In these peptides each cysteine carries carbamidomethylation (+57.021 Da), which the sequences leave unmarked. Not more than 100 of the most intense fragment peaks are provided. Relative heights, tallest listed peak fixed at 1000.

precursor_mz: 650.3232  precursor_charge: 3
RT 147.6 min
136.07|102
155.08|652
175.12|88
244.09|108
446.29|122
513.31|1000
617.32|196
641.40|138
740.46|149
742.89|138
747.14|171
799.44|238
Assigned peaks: y1 +R = 175.12, y5 = 513.31, y6 +K = 641.40, y7 +V = 740.46, y11 2+ = 617.32, b2 +GP = 155.08
Proposed sequence: GPLGEFDFDCAVKPGALR
Estimated probability: 0.90
Elemental formula: C87H133N23O26S | Monoisotopic mass: 1947.9513 Da | Mass error: -1.8 ppm | Share of listed intensity explained: 72% | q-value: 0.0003 | Neutral mass: 1947.948 Da | Residues whose order the peaks leave open: G1-P2, L3-D7, F8-A11, P14-L17

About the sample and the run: Digested with trypsin. Data acquired on Orbitrap Fusion.